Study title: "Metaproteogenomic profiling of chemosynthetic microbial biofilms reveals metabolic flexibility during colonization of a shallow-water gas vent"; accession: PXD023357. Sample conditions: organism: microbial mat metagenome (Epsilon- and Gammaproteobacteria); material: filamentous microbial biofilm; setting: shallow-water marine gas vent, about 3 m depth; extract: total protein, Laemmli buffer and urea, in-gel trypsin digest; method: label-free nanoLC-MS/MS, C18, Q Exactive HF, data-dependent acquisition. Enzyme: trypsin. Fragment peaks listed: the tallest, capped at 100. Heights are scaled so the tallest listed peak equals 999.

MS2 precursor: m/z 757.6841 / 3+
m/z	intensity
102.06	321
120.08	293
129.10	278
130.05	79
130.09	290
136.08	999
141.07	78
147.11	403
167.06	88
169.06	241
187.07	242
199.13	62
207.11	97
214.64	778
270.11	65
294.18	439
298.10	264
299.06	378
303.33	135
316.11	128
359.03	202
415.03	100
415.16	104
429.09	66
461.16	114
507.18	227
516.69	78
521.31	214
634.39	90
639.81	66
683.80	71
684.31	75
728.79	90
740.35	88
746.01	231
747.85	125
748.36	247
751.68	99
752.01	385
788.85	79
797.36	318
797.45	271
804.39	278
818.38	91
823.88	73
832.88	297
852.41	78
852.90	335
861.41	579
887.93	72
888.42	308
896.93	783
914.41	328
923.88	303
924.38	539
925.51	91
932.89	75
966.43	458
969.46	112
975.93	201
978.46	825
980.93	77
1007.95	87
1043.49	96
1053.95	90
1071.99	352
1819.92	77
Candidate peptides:
#1 EGEYANLSEMALQYLGGIFK + a potassium ion in place of a proton (+37.956 Da) (site open) - 0.90
Measured neutral mass: 2270.030 Da
Identified fragments: 102.06 [a1], 120.08 [F immonium], 129.10 [y1-H2O], 130.09 [y1-NH3], 136.08 [Y immonium], 147.11 [y1], 169.06 [b2-H2O], 187.07 [b2], 294.18 [y2], 298.10 [b3-H2O], 316.11 [b3], 461.16 [b4-H2O], 521.31 [y5], 634.39 [y6], 747.85 [y13^2], 751.68 [precursor-H2O^3], 752.01 [precursor-NH3^3], 797.45 [y7], 804.39 [y14^2], 852.41 [y15-H2O^2], 852.90 [y15-NH3^2], 861.41 [y15^2], 887.93 [y16-H2O^2], 888.42 [y16-NH3^2], 896.93 [y16^2], 925.51 [y8], 969.46 [y17-H2O^2], 978.46 [y17^2]